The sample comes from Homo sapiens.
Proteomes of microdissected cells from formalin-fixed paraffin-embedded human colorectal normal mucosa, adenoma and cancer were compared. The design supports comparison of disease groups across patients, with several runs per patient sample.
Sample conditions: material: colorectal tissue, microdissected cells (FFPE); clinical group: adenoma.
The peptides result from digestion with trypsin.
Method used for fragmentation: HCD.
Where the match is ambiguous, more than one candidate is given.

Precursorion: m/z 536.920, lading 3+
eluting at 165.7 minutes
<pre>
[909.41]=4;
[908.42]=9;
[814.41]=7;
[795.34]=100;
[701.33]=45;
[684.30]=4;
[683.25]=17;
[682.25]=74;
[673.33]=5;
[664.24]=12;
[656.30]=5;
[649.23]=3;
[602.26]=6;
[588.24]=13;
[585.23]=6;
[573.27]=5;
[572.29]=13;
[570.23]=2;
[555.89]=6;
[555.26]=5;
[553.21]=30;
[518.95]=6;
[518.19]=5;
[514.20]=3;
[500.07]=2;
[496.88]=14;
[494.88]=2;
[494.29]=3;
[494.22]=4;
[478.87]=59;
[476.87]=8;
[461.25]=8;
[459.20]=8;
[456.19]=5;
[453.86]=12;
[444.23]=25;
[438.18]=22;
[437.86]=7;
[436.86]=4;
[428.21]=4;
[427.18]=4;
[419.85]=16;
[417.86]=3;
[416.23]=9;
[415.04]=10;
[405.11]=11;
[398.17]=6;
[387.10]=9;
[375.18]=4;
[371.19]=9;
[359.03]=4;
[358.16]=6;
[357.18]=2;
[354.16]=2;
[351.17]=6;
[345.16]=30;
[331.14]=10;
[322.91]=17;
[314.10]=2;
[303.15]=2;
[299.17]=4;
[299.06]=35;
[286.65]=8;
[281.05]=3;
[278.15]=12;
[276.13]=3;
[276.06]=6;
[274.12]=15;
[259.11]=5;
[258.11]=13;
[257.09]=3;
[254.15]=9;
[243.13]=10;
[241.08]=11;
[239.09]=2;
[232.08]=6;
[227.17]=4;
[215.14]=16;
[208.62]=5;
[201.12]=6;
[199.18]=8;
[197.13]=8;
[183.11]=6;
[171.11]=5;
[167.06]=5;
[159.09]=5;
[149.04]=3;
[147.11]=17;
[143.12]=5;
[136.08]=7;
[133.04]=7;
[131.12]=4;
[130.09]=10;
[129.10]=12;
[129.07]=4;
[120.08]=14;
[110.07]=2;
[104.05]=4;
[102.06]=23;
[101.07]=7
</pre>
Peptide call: IC[+57.0215]AVQEIIEDC[+57.0215]MK [99%]
Modified residues: carbamidomethylation on C2 and carbamidomethylation on C11
Molecular formula: C66H113N17O23S3
Calculated monoisotopic mass: 1607.7357 Da
Intensity explained: 60%
Cleavages seen: 11 of 12
Protein's organism: Homo sapiens
Precursor neutral mass: 1607.738 Da
Explained peaks: immonium Q (101.07) | immonium E (102.06) | immonium M (104.05) | y1-18 (129.10) | y1-17 (130.09) | immonium C(cam) (133.04) | internal AV-28 (143.12) | y1 (147.11) | internal AV (171.11) | internal II-28 (199.18) | internal EI-28 (215.14) | internal II (227.17) | internal C[+57.0215]A (232.08) | internal EI (243.13) | internal QE (258.11) | b2 (274.12) | internal DC[+57.0215] (276.06) | y2 (278.15) | internal AVQ (299.17) | internal C[+57.0215]AV (331.14) | b3 (345.16) | internal VQE (357.18) | internal IED (358.16) | internal QEI (371.19) | internal EDC[+57.0215]-18 (387.10) | y6^2+ (398.17) | internal EDC[+57.0215] (405.11) | a4 (416.23) | internal AVQE (428.21) | y3 (438.18) | b4 (444.23) | internal C[+57.0215]AVQ (459.20) | internal IEDC[+57.0215] (518.19) | y4 (553.21) | b5-17 (555.26) | b5 (572.29) | y5-18 (664.24) | a6 (673.33) | y5 (682.25) | b6-17 (684.30) | b6 (701.33) | y6 (795.34) | b7 (814.41) | y7 (908.42)